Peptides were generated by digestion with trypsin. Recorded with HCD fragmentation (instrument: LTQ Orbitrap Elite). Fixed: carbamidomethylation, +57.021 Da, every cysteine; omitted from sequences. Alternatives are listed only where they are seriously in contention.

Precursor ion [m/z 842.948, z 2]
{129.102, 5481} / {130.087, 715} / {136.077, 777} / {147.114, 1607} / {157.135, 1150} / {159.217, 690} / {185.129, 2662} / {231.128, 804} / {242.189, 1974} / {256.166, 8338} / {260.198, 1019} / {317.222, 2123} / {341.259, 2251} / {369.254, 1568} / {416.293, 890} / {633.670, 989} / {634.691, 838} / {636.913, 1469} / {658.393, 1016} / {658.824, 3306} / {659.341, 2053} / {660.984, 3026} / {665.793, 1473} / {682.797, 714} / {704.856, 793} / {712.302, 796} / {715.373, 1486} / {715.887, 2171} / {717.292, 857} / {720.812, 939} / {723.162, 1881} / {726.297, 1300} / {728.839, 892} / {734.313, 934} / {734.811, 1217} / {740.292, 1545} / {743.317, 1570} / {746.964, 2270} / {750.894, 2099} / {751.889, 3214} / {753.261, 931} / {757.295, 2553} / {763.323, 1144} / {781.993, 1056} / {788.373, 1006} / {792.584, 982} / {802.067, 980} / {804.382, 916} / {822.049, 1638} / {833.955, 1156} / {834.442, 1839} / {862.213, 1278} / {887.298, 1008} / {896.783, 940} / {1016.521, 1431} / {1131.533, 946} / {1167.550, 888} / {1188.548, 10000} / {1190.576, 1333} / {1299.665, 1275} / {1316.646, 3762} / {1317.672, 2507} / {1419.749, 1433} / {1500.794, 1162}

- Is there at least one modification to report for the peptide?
  No modification to report.

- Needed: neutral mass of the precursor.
  1683.881 Da = 2 × (m/z − 1.00728).

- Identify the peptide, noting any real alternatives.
  IAALKGDNEDQNVGIK, 99%

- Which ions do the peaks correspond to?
  y_1 147.114
y_2 260.198
y_3 317.222
y_4 416.293
y_6 658.393
y_9 1016.521
y_10 1131.533
y_11 1188.548
y_12 1316.646
y_12^2+ 658.824
y_13^2+ 715.373
y_14 1500.794
y_14^2+ 750.894
b_2 185.129
b_3 256.166
b_4 369.254
y_1-H2O 129.102
y_1-NH3 130.087
y_2-H2O 242.189
b_14-NH3^2+ 704.856
a_2 157.135
a_4 341.259
precursor-H2O^2+ 833.955
precursor-NH3^2+ 834.442